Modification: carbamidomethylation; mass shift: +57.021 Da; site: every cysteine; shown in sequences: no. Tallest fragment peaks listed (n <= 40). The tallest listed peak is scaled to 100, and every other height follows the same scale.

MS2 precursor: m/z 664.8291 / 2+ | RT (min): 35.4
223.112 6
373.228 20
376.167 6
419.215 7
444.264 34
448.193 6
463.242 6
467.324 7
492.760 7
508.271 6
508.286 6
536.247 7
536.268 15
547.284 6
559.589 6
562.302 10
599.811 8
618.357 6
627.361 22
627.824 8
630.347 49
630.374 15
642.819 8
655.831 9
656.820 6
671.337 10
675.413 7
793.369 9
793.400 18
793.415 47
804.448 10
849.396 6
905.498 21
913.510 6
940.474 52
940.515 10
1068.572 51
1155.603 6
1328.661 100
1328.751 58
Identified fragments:
373.228: y(3)
444.264: y(4)
630.347: y(5)
793.400: y(6)
940.474: y(7)
1068.572: y(8)
536.247: b(4)
655.831: precursor-H2O++
1328.661: precursor
Possible identities: {"MEKFYWAPTR": 0.99}
PTMs: none
Precursor mass error: +4.0 ppm
Intensity explained: 49%
Bonds covered: 6 of 9
Order not fixed by the main ion series: M1-E2, P8-R10

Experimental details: Origin (species): Arabidopsis thaliana. Sample conditions: material: seedlings; time: 10 days; extract: anti-GFP immunoprecipitation. The proteins underwent trypsin digestion. Fragmentation by CID; spectra measured on timsTOF Pro.